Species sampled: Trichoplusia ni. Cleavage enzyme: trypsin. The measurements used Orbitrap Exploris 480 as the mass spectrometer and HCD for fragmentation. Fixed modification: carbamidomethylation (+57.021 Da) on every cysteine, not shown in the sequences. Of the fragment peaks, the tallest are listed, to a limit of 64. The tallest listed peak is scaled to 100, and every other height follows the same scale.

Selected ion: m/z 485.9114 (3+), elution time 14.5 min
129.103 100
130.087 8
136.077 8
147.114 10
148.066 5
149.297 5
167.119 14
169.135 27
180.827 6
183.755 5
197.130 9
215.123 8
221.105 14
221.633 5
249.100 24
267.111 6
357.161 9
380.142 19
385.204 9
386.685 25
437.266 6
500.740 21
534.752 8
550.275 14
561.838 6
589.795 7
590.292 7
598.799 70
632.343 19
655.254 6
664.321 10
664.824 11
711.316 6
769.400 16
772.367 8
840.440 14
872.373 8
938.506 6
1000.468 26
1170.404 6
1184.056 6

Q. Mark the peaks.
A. {"y1-H2O": 129.103, "y1-NH3": 130.087, "y1": 147.114, "internal-PVC": 357.161, "y6 2+": 385.204, "y8 2+": 500.740, "y9 2+": 550.275, "y10-H2O 2+": 589.795, "y10-NH3 2+": 590.292, "y10 2+": 598.799, "y5": 632.343, "y11 2+": 664.321, "y11 2+ isotope": 664.824, "y6": 769.400, "y7": 840.440, "y8": 1000.468}

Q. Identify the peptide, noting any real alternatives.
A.
* KMPVCAHAEREK (prob. 99%)

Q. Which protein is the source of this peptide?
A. Beta-galactosidase (LOC113504558, A0A7E5WQU6), residues 2278 to 2289.

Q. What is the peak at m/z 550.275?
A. At m/z 550.275: y9 2+, corresponding to the last 9 residues (VCAHAEREK), charge 2+.

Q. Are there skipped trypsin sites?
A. Total missed: 2 (after K1 and R10).